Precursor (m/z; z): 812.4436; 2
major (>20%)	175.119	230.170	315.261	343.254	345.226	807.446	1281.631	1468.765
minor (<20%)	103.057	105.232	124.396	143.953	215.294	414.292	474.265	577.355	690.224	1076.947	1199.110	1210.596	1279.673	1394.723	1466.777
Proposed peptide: (tmt)-LAYTELTEELGR
Assignment confidence: 99%
Elemental formula: C69[13C]4H119N16[15N]O24; Precursor error: +0.5 ppm; Intensity explained: 78%; Backbone bonds with an ion: 7 of 11; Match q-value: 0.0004; Organism: Homo sapiens; Neutral mass: 1622.873 Da; Specificity: one end was not made by the enzyme
Assignments:
175.119  y1
230.170  tag ion
315.261  a1
343.254  b1
345.226  y3
414.292  b2
474.265  y4
577.355  b3
807.446  b5
1210.596  y10
1279.673  b9
1281.631  y11

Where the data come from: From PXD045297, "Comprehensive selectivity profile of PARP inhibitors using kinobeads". The biological source of the sample is Homo sapiens. Experimental condition: material: lysate mix of HEK293, K-562, HepG2 cells and placenta; method: kinobeads pull-down, TMT labelled. Peptides were produced with trypsin as the protease.